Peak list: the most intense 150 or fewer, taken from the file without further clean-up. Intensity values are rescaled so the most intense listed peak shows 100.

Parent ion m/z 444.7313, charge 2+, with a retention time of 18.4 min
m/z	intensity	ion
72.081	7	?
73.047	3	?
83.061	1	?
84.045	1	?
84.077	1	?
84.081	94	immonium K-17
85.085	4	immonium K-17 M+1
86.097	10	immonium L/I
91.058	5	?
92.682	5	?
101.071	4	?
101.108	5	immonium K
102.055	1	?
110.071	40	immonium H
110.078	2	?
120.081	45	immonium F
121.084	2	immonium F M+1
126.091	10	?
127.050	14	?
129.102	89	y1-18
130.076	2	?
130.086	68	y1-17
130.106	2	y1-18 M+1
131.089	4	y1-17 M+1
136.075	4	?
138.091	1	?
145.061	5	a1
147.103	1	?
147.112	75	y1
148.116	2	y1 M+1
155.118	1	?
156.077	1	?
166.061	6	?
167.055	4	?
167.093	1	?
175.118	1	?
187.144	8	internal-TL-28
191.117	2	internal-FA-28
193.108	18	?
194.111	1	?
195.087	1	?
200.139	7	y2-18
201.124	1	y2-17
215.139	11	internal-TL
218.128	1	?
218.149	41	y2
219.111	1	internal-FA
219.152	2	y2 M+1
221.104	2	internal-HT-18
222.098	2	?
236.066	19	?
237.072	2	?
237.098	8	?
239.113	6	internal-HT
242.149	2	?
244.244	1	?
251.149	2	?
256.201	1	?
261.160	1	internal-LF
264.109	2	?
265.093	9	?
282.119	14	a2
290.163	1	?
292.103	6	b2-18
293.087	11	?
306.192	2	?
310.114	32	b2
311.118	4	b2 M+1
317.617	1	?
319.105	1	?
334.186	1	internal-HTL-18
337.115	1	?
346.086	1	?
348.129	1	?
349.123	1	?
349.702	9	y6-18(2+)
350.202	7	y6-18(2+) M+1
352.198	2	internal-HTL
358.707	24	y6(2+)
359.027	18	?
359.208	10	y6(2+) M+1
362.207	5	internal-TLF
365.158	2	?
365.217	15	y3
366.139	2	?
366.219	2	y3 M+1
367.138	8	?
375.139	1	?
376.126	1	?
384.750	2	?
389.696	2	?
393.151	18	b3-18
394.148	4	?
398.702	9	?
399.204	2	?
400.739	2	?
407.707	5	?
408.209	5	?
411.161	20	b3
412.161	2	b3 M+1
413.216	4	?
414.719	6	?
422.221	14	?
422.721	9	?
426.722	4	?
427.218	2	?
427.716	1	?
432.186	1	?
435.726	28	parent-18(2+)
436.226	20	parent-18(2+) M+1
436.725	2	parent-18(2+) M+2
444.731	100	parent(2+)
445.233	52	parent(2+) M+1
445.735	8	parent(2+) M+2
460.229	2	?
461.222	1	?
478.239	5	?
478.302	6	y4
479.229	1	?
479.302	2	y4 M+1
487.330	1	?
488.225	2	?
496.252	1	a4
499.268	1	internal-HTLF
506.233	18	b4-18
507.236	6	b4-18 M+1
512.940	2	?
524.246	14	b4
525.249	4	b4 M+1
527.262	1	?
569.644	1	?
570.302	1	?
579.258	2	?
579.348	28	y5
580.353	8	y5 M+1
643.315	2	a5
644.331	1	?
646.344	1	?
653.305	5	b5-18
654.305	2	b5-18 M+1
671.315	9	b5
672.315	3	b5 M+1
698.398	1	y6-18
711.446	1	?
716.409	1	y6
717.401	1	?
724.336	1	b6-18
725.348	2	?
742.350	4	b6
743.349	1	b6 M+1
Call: [+57.0215]-DHTLFAK - 65%; alternatively D[+57.0215]HTLFAK - 20%
Neutral mass: 887.448 Da

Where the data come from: Proteolysis: trypsin. Fragmentation = HCD.